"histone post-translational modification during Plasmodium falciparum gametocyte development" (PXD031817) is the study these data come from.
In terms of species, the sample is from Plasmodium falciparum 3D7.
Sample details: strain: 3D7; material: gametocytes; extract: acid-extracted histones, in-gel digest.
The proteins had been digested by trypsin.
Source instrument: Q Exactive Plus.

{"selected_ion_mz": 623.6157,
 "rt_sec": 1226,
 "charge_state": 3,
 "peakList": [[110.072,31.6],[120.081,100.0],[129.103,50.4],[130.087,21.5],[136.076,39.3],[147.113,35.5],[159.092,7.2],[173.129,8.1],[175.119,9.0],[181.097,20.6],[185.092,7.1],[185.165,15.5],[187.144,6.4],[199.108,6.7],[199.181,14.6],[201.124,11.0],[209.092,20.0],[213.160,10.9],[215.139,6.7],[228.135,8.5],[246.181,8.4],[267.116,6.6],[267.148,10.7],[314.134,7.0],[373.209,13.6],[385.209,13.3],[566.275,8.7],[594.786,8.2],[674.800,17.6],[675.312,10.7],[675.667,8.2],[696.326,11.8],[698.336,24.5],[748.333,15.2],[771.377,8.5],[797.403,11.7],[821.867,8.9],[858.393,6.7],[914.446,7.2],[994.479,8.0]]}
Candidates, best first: {"EPFFC[Carbamidomethyl]GHDNYDQLVK": "very high"}
PTMs: carbamidomethylation on C5
Chemical formula: C84H117N21O26S
Calculated mass: 1867.8199 Da
Mass error: +2.9 ppm
Intensity explained: 63%
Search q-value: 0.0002
From protein: non-specific serine/threonine protein kinase (PF3D7_1108400, Q8IIR9)
Protein positions: 234-248
Species: Plasmodium falciparum
Ion assignments:
y(1)+ +K: 147.11
y(2)+ +V: 246.18
y(8)+: 994.48
y(9)++ +H: 566.28
y(10)++ +G: 594.79
y(11)++ +C[Carbamidomethyl]: 674.80
y(12)++ +F: 748.33
y(13)++ +F: 821.87
y(1)-H2O+: 129.10
y(1)-NH3+: 130.09
b(2)-H2O+: 209.09
a(2)+: 199.11
internal LV-CO: 185.17
internal LV: 213.16
immonium H: 110.07
immonium F: 120.08
immonium Y: 136.08